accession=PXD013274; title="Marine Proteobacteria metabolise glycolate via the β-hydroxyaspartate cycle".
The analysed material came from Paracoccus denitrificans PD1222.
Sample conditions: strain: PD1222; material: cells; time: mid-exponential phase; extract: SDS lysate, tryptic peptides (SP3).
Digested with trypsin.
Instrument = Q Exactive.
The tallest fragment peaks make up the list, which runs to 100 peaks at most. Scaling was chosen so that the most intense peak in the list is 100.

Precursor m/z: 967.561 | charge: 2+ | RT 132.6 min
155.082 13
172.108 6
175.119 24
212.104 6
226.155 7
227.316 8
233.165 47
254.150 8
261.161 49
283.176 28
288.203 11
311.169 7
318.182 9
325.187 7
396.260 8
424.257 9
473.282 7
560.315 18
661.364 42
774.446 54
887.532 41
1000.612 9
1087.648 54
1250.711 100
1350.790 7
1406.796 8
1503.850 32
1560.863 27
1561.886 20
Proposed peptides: {"LFLGPGVYSLILTSGQIR": "very high"}
Formula: C91H148N22O24
Theoretical neutral mass: 1933.1037 Da
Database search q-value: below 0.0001
Organism: Paracoccus denitrificans
Observed mass: 1933.107 Da
Stretches of unproven order: L1-F2, G6-V7, G15-Q16
Ions assigned:
155.08 internal GP
175.12 y1
212.10 internal GPG
233.17 a2
254.15 internal PGV
261.16 b2
288.20 y2
311.17 internal GPGV
318.18 internal FLG
325.19 internal LGPG
473.28 y4
560.32 y5
661.36 y6
774.45 y7
887.53 y8
1000.61 y9
1087.65 y10
1250.71 y11
1406.80 y13
1503.85 y14
1560.86 y15